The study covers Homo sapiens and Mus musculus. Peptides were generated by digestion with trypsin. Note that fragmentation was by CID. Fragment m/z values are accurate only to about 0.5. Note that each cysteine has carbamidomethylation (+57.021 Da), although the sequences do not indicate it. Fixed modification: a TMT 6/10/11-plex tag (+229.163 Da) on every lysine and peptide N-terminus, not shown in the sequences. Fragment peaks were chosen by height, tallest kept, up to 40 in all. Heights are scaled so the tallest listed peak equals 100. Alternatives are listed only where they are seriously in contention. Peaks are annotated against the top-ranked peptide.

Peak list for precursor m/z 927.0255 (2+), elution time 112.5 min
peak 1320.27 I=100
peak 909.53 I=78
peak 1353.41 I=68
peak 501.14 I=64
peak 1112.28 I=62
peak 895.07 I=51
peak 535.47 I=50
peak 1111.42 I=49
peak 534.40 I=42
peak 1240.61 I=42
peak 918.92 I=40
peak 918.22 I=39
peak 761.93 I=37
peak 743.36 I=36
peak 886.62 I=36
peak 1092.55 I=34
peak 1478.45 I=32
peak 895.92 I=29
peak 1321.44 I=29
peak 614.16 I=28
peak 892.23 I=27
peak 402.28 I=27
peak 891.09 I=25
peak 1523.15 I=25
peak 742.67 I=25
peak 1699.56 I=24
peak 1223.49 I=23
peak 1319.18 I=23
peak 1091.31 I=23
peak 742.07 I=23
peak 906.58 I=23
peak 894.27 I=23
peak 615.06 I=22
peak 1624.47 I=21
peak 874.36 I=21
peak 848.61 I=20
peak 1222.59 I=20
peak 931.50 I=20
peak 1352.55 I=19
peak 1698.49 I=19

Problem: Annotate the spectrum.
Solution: 534.40 is y3 +ASK | 1111.42 is y8 | 1352.55 is y10 +LQ | 761.93 is y12++ +AV | 402.28 is b2 +TA | 501.14 is b3 +V | 614.16 is b4 +L | 742.67 is b5 +Q | 1091.31 is b8 +GYE | 874.36 is y6-NH3 | 1222.59 is y9-NH3 | 918.22 is precursor-H2O++ | 918.92 is precursor-NH3++

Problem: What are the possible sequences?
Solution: TAVLQGYEIDASK
Confidence: 99%